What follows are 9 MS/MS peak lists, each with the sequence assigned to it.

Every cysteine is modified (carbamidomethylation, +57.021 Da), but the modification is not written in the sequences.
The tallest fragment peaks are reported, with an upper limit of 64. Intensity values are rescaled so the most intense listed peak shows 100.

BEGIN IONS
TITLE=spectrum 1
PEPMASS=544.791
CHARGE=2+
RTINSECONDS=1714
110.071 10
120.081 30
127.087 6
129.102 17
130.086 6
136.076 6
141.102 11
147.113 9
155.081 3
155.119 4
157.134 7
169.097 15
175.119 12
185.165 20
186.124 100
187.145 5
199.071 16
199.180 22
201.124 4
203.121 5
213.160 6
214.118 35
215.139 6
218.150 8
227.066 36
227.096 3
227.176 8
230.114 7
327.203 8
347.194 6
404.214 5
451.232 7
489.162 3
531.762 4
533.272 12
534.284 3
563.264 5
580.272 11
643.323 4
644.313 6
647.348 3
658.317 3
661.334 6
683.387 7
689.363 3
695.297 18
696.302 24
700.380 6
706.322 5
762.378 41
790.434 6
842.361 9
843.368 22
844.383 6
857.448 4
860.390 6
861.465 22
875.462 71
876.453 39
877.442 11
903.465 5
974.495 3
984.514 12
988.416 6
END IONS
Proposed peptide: NVITQWEAK
Probability correct: 99%
Theoretical neutral mass: 1087.5662 Da
Explained intensity: 40%
Protein's organism: Homo sapiens
Residues whose order the peaks leave open: N1-V2
Peaks accounted for:
m/z 129.102: y1-H2O
m/z 130.086: y1-NH3
m/z 147.113: y1
m/z 186.124: a2
m/z 201.124: y2-NH3
m/z 214.118: b2
m/z 218.150: y2
m/z 327.203: b3
m/z 347.194: y3
m/z 533.272: y4
m/z 643.323: y5-H2O
m/z 661.334: y5
m/z 762.378: y6
m/z 857.448: y7-H2O
m/z 875.462: y7

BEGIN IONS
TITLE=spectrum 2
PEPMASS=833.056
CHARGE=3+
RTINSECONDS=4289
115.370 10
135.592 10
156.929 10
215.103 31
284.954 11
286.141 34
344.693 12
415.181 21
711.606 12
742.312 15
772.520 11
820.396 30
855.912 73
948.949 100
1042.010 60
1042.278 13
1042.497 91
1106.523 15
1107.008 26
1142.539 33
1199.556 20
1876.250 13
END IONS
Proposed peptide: VDAEWWAETLRPYQSPFMDR
Probability correct: 90%
Theoretical neutral mass: 2496.1532 Da
Explained intensity: 59%
Protein's organism: Homo sapiens
Residues whose order the peaks leave open: E8-R20
Peaks accounted for:
m/z 215.103: b2
m/z 286.141: b3
m/z 415.181: b4
m/z 820.396: y13++
m/z 855.912: y14++
m/z 948.949: y15++
m/z 1042.010: y16++
m/z 1106.523: y17++
m/z 1199.556: y19++

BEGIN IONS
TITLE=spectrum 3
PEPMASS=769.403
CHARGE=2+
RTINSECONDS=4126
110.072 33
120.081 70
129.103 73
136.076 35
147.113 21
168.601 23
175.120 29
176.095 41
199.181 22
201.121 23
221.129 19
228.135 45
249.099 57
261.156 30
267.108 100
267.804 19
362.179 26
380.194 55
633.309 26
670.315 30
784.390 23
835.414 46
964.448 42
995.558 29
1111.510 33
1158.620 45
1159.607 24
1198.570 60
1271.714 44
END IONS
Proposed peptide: EHLYLVLFFDNK
Probability correct: 99%
Theoretical neutral mass: 1536.7977 Da
Explained intensity: 58%
Protein's organism: Homo sapiens
Residues whose order the peaks leave open: E1-H2, L5-L7, F8-D10
Peaks accounted for:
m/z 110.072: imm H
m/z 120.081: imm F
m/z 129.103: y1-H2O
m/z 136.076: imm Y
m/z 147.113: y1
m/z 249.099: b2-H2O
m/z 261.156: y2
m/z 267.108: b2
m/z 362.179: b3-H2O
m/z 380.194: b3
m/z 670.315: y5
m/z 995.558: y8
m/z 1158.620: y9
m/z 1271.714: y10

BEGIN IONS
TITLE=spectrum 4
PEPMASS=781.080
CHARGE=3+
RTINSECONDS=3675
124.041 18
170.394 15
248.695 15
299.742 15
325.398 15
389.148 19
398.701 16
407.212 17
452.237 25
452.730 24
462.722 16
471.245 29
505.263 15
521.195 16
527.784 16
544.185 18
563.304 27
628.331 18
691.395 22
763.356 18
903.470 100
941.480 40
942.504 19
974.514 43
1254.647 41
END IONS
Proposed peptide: RIDLSNNQIAEIAPDAFQGLR
Probability correct: 90%
Theoretical neutral mass: 2340.2186 Da
Explained intensity: 61%
Protein's organism: Homo sapiens
Residues whose order the peaks leave open: R1-N7, P14-D15, A16-R21
Peaks accounted for:
m/z 398.701: b7-NH3++
m/z 407.212: b7++
m/z 452.237: y8++
m/z 471.245: b8++
m/z 527.784: b9++
m/z 563.304: b10++
m/z 691.395: y6
m/z 903.470: y8
m/z 941.480: b8
m/z 974.514: y9
m/z 1254.647: b11

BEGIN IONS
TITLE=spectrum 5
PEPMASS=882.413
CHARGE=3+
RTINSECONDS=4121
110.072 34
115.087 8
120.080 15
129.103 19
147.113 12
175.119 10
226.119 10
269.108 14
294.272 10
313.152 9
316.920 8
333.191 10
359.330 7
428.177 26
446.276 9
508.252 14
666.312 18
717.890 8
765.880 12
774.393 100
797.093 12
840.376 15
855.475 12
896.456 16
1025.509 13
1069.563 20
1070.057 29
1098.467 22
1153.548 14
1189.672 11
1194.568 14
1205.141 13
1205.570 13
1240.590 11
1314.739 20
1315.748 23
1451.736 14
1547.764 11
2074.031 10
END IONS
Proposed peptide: EEPQSDPSVEPPLSQETFSDLWK
Probability correct: 90%
Theoretical neutral mass: 2644.2181 Da
Explained intensity: 46%
Protein's organism: Homo sapiens
Residues whose order the peaks leave open: E1-E10, P11-L13, T17-D20
Peaks accounted for:
m/z 120.080: imm F
m/z 129.103: y1-H2O
m/z 147.113: y1
m/z 313.152: int(PQS)
m/z 333.191: y2
m/z 428.177: int(PQSD)
m/z 446.276: y3
m/z 765.880: y13-NH3++
m/z 774.393: y13++
m/z 896.456: y7
m/z 1025.509: y8
m/z 1098.467: b10
m/z 1153.548: y9
m/z 1240.590: y10
m/z 1547.764: y13

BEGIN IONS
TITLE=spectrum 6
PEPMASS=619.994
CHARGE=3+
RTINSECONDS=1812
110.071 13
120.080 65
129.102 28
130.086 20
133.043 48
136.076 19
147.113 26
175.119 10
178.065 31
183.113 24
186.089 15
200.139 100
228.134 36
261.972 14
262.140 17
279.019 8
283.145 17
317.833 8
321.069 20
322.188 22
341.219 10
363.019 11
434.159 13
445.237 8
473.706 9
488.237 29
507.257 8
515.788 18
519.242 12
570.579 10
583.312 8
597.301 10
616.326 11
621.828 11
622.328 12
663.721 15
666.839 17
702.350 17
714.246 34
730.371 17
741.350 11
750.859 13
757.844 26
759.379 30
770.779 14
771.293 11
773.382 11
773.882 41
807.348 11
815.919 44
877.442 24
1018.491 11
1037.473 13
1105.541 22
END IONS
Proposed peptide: NLLNANLSEDEKEQLK
Probability correct: 90%
Theoretical neutral mass: 1856.9480 Da
Explained intensity: 35%
Protein's organism: Homo sapiens
Residues whose order the peaks leave open: N1-L2, N6-L7, S8-E9, D10-L15
Peaks accounted for:
m/z 129.102: y1-H2O
m/z 130.086: y1-NH3
m/z 147.113: y1
m/z 200.139: a2
m/z 228.134: b2
m/z 341.219: b3
m/z 445.237: y7++
m/z 622.328: b6-H2O
m/z 666.839: y11++
m/z 702.350: y12++
m/z 750.859: y13-NH3++
m/z 759.379: y13++
m/z 815.919: y14++
m/z 1105.541: y9

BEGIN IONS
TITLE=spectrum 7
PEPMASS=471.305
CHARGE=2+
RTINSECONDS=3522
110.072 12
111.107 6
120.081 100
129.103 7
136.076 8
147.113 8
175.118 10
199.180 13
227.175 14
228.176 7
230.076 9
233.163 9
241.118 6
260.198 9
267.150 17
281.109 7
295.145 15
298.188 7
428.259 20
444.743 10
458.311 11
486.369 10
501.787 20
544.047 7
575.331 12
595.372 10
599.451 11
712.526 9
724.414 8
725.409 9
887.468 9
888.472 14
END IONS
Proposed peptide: NDILLILK
Probability correct: 90%
Theoretical neutral mass: 940.5957 Da
Explained intensity: 15%
Protein's organism: Homo sapiens
Residues whose order the peaks leave open: N1-D2
Peaks accounted for:
m/z 129.103: y1-H2O
m/z 147.113: y1
m/z 230.076: b2
m/z 260.198: y2
m/z 486.369: y4
m/z 599.451: y5
m/z 712.526: y6

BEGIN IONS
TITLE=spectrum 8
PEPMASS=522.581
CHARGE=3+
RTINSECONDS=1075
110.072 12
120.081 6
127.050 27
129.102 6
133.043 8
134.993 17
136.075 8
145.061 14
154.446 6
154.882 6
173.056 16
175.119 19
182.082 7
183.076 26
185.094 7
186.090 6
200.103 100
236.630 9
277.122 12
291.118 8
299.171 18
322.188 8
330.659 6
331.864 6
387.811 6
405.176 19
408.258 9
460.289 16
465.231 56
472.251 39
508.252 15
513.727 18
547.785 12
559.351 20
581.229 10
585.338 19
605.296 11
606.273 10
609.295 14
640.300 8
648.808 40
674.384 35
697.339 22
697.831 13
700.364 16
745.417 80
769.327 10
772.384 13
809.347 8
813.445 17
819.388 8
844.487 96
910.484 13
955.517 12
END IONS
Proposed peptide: GDPSDGSHLDIPAER
Probability correct: 90%
Theoretical neutral mass: 1564.7118 Da
Explained intensity: 31%
Protein's organism: Homo sapiens
Residues whose order the peaks leave open: G1-D2, G6-H8, P12-E14
Peaks accounted for:
m/z 110.072: imm H
m/z 145.061: a2
m/z 173.056: b2
m/z 175.119: y1
m/z 236.630: y4++
m/z 465.231: y13+++
m/z 472.251: y4
m/z 547.785: y10++
m/z 581.229: int(PSDGSH)
m/z 585.338: y5
m/z 605.296: y11++
m/z 640.300: y12-NH3++
m/z 648.808: y12++
m/z 697.339: y13++
m/z 700.364: y6
m/z 813.445: y7

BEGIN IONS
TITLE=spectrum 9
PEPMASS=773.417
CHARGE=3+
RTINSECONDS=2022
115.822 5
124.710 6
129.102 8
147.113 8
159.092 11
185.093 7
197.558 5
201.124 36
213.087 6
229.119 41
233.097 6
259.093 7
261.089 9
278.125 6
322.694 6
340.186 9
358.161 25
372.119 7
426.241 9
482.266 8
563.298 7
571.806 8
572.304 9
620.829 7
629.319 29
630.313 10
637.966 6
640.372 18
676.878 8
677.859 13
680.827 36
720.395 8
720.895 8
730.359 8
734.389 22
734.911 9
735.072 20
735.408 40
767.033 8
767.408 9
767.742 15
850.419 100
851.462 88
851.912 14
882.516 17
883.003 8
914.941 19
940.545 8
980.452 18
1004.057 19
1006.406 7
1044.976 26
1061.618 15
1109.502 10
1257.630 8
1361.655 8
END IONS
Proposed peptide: DPVQDHRPLAQPLPNPSAPLR
Probability correct: 90%
Theoretical neutral mass: 2317.2291 Da
Explained intensity: 38%
Protein's organism: Homo sapiens
Residues whose order the peaks leave open: Q4-D5, H6-Q11, P14-N15, P16-R21
Peaks accounted for:
m/z 185.093: a2
m/z 213.087: b2
m/z 426.241: y8++
m/z 629.319: b11++
m/z 640.372: y6
m/z 677.859: b12++
m/z 734.389: b13++
m/z 735.072: y20+++
m/z 735.408: y20+++ 13C
m/z 767.408: parent-H2O+++
m/z 767.742: parent-NH3+++
m/z 851.462: y8
m/z 882.516: y16++
m/z 1004.057: y18++
m/z 1061.618: y10
m/z 1257.630: b11

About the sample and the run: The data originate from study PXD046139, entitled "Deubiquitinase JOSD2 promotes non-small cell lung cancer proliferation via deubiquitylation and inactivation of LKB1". Organism(s): Homo sapiens. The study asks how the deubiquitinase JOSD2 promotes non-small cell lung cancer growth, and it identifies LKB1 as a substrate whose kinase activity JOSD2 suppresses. Sample details: material: cell lysate affinity pull-down. Protein cleavage by trypsin. Note that the data were acquired on Q Exactive Plus with HCD fragmentation.